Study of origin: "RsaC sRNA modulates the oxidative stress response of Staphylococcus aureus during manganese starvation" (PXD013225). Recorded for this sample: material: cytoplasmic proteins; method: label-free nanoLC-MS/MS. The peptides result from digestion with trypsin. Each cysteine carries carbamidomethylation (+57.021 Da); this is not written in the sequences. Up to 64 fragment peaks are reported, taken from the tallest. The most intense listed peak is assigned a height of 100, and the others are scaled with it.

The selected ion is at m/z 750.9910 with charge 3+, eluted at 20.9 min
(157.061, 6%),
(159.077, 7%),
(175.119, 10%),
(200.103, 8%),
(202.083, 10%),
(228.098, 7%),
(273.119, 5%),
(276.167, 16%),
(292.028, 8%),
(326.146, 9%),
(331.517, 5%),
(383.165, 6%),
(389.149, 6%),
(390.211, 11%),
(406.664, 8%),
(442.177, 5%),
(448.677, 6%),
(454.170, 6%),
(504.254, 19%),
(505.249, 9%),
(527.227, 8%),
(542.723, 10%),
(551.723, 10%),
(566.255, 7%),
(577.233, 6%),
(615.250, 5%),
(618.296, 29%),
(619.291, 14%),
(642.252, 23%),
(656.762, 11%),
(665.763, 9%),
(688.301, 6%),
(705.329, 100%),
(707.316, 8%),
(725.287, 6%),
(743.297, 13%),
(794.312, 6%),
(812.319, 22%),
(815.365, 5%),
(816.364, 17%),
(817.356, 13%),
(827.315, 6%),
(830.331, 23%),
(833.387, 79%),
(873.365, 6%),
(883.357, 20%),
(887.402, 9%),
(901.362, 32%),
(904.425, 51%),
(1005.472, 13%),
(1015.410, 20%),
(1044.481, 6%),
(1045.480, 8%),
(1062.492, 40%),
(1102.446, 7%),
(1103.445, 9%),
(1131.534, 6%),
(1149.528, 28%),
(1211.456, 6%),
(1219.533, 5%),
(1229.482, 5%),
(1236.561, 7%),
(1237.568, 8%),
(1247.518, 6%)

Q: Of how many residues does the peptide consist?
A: It has 23 residues.

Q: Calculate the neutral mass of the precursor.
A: In daltons, 2249.951, from (m/z − 1.00728) × 3.

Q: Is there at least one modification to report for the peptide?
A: The answer is no.

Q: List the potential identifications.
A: STHGGSDTSANSSGTAQSNNNTR, confident

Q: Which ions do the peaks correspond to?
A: y6 = 705.33; y7 = 833.39; y8 = 904.43; y10 = 1062.49; b10 = 901.36; y5 = 618.30; y11 = 1149.53; b7 = 642.25; b9 = 830.33; b9-H2O = 812.32; b11 = 1015.41; b10-H2O = 883.36; y4 = 504.25; y7-NH3 = 816.36; y2 = 276.17; y9 = 1005.47; b8 = 743.30; y3 = 390.21; y1 = 175.12; b12++ = 551.72; b12-H2O++ = 542.72; int. NS = 202.08; b15-NH3++ = 665.76; b12 isotope = 1103.45; b3 = 326.15; y8-NH3 = 887.40; y10-H2O isotope = 1045.48; int. AQ = 200.10; b6 = 527.23; y12 isotope = 1237.57; b9-H2O++ = 406.66; b12 = 1102.45; y12 = 1236.56; int. SA = 159.08; b4 = 383.17; b8-H2O = 725.29; y10-H2O = 1044.48; y6-NH3 = 688.30; y12-NH3 = 1219.53; b10-H2O++ = 442.18; b14-NH3 = 1229.48; int. SAN = 273.12

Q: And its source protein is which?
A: Penicillin binding protein 2 (pbp2, A0A6F8Z5L1), residues 707 to 729 (not unique: other genes encoding it, 9).

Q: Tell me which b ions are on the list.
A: b3, b4, b6, b7, b8, b9, b10, b11 and b12.

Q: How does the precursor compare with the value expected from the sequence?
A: Against the calculated m/z of 750.9904, the error is +0.8 ppm.